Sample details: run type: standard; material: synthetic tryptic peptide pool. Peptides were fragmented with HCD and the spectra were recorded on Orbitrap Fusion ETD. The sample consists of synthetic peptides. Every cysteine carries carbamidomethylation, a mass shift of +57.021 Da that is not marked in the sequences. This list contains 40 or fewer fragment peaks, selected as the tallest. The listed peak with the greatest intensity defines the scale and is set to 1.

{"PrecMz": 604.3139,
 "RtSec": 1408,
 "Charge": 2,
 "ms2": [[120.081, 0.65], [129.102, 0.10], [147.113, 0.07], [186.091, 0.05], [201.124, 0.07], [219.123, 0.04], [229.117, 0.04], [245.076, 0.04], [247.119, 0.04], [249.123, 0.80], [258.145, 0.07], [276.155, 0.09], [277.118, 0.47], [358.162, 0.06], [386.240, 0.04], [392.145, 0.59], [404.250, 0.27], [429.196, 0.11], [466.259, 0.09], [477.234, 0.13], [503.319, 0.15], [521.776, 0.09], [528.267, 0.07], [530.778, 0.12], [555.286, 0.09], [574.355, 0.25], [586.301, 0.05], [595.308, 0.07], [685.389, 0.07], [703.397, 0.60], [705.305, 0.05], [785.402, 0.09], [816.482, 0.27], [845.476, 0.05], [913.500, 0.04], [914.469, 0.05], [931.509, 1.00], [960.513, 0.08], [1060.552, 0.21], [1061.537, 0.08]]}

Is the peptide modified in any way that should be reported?
No modifications to list.

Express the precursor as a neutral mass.
1206.613 Da, which is the difference m/z − 1.00728 multiplied by 2.

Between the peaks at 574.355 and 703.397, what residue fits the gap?
The distance between the peaks is 129.042, which fits the residue mass of glutamate (E), 129.043.

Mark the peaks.
* 147.113 = y1
* 276.155 = y2
* 404.250 = y3
* 503.319 = y4
* 574.355 = y5
* 703.397 = y6
* 816.482 = y7
* 931.509 = y8
* 466.259 = y8++
* 1060.552 = y9
* 530.778 = y9++
* 277.118 = b2
* 392.145 = b3
* 705.305 = b6
* 129.102 = y1-H2O
* 258.145 = y2-H2O
* 386.240 = y3-H2O
* 685.389 = y6-H2O
* 913.500 = y8-H2O
* 521.776 = y9-H2O++
* 914.469 = b8-H2O
* 249.123 = a2
* 595.308 = p-H2O++
* 201.124 = internal-DI-CO
* 229.117 = internal-DI
* 245.076 = internal-ED
* 358.162 = internal-EDI
* 429.196 = internal-DIEA
* 120.081 = imm(F)

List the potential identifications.
FEDIEAVKEK (almost certain)

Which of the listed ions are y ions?
y1, y2, y3, y4, y5, y6, y7, y8 and y9.

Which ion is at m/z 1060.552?
You are looking at y9 at m/z 1060.552, which corresponds to the last 9 residues (EDIEAVKEK), charge 1+.

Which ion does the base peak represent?
m/z 931.509 is labelled y8, which refers to the last 8 residues (DIEAVKEK), charge 1+.